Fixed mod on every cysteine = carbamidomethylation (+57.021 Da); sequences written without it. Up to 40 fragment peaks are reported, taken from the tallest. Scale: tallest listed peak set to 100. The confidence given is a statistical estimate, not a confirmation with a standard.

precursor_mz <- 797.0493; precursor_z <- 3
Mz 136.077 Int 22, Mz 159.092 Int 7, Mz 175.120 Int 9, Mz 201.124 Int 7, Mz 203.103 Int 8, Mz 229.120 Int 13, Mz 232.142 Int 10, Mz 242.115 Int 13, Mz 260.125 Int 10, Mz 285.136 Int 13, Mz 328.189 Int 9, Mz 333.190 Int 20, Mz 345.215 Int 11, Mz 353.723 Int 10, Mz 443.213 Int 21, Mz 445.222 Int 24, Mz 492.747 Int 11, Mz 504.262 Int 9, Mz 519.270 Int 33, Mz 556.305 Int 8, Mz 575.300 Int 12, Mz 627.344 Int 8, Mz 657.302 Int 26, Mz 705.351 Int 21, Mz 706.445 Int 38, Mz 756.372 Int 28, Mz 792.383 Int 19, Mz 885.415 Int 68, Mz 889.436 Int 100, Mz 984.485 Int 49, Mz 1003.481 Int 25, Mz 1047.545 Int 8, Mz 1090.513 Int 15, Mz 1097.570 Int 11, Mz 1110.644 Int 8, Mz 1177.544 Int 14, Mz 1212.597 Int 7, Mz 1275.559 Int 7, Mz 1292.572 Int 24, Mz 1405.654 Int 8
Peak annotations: y1 +R 175.120, y2 +G 232.142, y3 +T 333.190, y4 +W 519.270, y5 +W 705.351, y6 +S 792.383, y7 +P 889.436, y7^2 445.222, y8 +N 1003.481, y9 +S 1090.513, y10 +S 1177.544, y11 +D 1292.572, y12 +L 1405.654, b2 +FH 285.136, b6 657.302, b7 +V 756.372, b8 +E 885.415, b8^2 443.213, b9 +V 984.485, b9^2 492.747, b10 +L 1097.570, b11 +D 1212.597, int EV-28 201.124, int EV 229.120, int EVV 328.189, Imm-W 159.092
Peptide: FHSGEVVEVLDSSNPSWWTGR
Chance of being right: 0.99
Formula: C107H153N29O34
Calculated monoisotopic mass: 2388.1135 Da
Error: +5.3 ppm
Bonds covered: 16 of 20
Measured neutral mass: 2388.126 Da

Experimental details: The biological material was derived from Homo sapiens. The technique used to fragment the peptides was HCD.